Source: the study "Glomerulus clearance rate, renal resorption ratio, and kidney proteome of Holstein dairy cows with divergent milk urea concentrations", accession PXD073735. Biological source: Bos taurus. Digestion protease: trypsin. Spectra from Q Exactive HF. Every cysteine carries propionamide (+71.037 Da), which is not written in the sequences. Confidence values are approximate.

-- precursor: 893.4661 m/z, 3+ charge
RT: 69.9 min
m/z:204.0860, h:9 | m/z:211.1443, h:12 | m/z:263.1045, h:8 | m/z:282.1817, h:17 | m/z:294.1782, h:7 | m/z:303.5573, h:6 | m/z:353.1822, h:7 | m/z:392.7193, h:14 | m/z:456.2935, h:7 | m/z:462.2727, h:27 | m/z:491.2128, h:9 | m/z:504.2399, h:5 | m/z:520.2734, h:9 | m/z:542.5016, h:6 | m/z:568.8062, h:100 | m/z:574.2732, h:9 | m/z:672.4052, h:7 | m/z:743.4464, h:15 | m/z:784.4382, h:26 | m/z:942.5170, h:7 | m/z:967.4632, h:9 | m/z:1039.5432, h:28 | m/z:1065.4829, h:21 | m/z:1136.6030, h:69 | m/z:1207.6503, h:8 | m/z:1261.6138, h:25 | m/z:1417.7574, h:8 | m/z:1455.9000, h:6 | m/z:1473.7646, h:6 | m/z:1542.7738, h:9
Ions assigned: y7 (784.4382); y7++ (392.7193); y9 +SA (942.5170); y10 +P (1039.5432); y10++ (520.2734); y11 +P (1136.6030); y11++ (568.8062); y12 +A (1207.6503); y14 +PI (1417.7574); b10 (1065.4829); b12 +PV (1261.6138); b15 +PIA (1542.7738); int. PI (211.1443); int. PIA (282.1817); int. PVP (294.1782); int. APPS (353.1822); int. PPAPV (462.2727)
Candidate peptides: {"EPPPSYEPPAPVPIAPPSAPPLQSSR": 0.90}
Monoisotopic mass: 2677.3752 Da | Precursor mass error: +0.5 ppm | Intensity explained: 80% | Protein: Secretory carrier-associated membrane protein 3 (SCAMP3, Q58DR5) | Protein positions: 48-73